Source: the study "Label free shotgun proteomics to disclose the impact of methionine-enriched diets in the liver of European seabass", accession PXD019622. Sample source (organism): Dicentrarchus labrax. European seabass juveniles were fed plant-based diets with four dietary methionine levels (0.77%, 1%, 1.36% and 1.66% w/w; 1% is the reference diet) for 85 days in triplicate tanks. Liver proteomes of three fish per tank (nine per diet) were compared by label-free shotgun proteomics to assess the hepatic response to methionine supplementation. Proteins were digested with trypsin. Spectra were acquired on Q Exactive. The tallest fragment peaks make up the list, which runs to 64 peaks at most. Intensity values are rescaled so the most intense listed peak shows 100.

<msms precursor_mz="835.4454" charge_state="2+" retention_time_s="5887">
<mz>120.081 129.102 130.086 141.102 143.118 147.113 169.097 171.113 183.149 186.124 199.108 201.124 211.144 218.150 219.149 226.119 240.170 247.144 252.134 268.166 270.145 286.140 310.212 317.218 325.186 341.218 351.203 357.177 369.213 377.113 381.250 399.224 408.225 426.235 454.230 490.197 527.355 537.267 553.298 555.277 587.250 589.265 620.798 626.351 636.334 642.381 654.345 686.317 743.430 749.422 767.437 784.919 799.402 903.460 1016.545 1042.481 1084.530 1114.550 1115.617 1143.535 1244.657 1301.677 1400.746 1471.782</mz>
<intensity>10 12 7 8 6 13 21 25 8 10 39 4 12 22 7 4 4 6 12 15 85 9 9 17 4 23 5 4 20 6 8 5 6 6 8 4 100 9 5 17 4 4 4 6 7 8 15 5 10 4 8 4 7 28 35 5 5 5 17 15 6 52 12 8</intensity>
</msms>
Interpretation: TPAVGEVLC[Carbamidomethyl]TDPLVAK
Match confidence: high, 99%
Mods: carbamidomethylation on C9; Monoisotopic mass: 1668.8757 Da; Matched intensity: 90%; Backbone bonds with an ion: 14 of 15; Neutral mass: 1668.876 Da
Annotation: y1+ (147.113); y2+ (218.150); y3+ (317.218); y5+ (527.355); y6+ (642.381); y7+ (743.430); y8+ (903.460); y9+ (1016.545); y10+ (1115.617); y11+ (1244.657); y12+ (1301.677); y13+ (1400.746); y14+ (1471.782); y15++ (784.919); b2+ (199.108); b3+ (270.145); b4+ (369.213); b5+ (426.235); b6+ (555.277); b7+ (654.345); b8+ (767.437); b11+ (1143.535); y1-H2O+ (129.102); y1-NH3+ (130.086); y2-NH3+ (201.124); b3-H2O+ (252.134); b4-H2O+ (351.203); b5-H2O+ (408.225); b6-H2O+ (537.267); b7-H2O+ (636.334); b8-H2O+ (749.422); a2+ (171.113); a4+ (341.218); a7+ (626.351); internal-PA-CO (141.102); internal-PA (169.097); internal-PL-CO (183.149); internal-PL (211.144); internal-PAV (268.166); internal-VGE (286.140); internal-PLV (310.212); internal-PAVG (325.186); internal-AVGE (357.177); internal-C[Carbamidomethyl]TD (377.113); internal-PLVA (381.250); internal-GEVL (399.224); internal-PAVGE (454.230); internal-LC[Carbamidomethyl]TD (490.197); internal-PAVGEV (553.298)